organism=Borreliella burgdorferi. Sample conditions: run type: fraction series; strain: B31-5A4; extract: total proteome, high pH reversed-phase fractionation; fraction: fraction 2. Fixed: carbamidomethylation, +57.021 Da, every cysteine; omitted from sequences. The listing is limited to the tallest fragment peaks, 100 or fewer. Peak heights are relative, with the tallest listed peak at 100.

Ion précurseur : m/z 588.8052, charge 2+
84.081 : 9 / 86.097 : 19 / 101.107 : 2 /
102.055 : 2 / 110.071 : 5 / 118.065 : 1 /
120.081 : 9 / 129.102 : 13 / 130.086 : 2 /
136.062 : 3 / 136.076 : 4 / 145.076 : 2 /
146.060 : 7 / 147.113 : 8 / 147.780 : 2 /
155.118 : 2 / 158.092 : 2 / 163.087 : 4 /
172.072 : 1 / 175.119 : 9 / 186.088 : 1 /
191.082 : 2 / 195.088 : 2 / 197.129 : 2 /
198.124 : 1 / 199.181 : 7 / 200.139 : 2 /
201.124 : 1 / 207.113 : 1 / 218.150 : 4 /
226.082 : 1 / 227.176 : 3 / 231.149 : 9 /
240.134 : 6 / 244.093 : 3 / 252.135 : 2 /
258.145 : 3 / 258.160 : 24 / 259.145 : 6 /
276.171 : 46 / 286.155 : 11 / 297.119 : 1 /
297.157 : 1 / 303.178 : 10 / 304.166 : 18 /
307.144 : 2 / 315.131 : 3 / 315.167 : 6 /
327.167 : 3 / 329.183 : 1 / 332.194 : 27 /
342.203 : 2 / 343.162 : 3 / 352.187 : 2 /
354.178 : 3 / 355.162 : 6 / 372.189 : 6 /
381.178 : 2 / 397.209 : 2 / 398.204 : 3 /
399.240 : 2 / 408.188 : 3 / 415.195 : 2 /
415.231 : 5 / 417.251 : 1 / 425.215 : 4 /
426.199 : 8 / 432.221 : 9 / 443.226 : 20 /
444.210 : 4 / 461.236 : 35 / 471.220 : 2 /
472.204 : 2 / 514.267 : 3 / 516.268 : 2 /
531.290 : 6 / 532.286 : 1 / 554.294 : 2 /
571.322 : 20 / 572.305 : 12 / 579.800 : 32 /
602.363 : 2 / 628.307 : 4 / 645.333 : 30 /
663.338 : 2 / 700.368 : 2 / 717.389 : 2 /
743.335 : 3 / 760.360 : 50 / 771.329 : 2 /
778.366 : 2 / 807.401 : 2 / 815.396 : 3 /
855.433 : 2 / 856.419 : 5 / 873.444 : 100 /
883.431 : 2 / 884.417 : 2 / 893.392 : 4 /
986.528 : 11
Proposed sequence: (+42.01)-IRFAN(+0.98)N(+0.98)IER
Estimated probability: 95%
Monoisotopic mass: 1175.5935 Da
Bonds covered: 4 of 8
Observed mass: 1175.596 Da
Annotated peaks:
  175.119 y1
  304.166 y2
  417.251 y3
  532.286 y4
  645.333 b5
  760.360 b6
  873.444 b7
  158.092 y1-NH3
  286.155 y2-H2O
  399.240 y3-H2O
  514.267 y4-H2O
  628.307 b5-NH3
  743.335 b6-NH3
  855.433 b7-H2O
  856.419 b7-NH3
  579.800 precursor-H2O++
  86.097 immonium L/I
  102.055 immonium E
  120.081 immonium F